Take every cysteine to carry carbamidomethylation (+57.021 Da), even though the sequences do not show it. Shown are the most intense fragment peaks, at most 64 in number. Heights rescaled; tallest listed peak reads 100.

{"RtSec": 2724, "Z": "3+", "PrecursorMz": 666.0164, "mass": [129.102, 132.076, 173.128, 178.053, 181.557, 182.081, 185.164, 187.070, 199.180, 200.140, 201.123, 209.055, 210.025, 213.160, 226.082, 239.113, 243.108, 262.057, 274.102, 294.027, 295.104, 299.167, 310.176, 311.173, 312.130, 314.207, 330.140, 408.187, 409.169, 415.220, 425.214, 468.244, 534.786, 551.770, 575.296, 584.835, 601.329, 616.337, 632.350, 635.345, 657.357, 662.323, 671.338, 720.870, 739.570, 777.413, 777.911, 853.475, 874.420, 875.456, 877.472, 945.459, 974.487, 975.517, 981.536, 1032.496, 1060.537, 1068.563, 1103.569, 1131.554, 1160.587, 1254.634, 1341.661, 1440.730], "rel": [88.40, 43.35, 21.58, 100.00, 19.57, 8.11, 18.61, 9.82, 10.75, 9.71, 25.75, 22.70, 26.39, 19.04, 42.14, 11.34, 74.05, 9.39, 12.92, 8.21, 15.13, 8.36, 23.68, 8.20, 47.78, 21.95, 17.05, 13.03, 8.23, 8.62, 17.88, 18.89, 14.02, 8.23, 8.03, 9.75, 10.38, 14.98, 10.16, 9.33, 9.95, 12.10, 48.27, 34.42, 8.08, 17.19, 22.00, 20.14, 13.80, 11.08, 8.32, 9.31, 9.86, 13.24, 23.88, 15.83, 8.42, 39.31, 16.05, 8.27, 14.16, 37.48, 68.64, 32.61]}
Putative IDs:
* NQSIIVSGESGAGKTVSAKY | 99%
Mods: none; Elemental formula: C85H142N24O31; Share of listed intensity explained: 56%; Measured neutral mass: 1995.027 Da; Peptide ends: one end was not made by the enzyme; Order not shown by the fragments: N1-Q2, G8-E9, G11-A12, G13-V16, S17-A18
Labelled peaks: b2 243.108, y14 1341.661, y14++ 671.338, b3-H2O 312.130, b2-NH3 226.082, y11 1068.563, y13 1254.634, y15++ 720.870, y15 1440.730, int. SI 201.123, y10 981.536, y2 310.176, y16++ isotope 777.911, int. SII 314.207, int. SI-CO 173.128, y8 853.475, int. IV 213.160, y4 468.244, int. IV-CO 185.164, b4-H2O 425.214, y16++ 777.413, b3 330.140, y11++ 534.786, int. SGE 274.102, y14-H2O++ 662.323, int. GE 187.070, int. AK 200.140, y18++ 877.472, y1 182.081

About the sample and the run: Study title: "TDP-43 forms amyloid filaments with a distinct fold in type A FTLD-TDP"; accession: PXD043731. Sample: Homo sapiens. The peptides come from proteins digested with chymotrypsin. Fragmentation was carried out by HCD, with Orbitrap Eclipse as the instrument.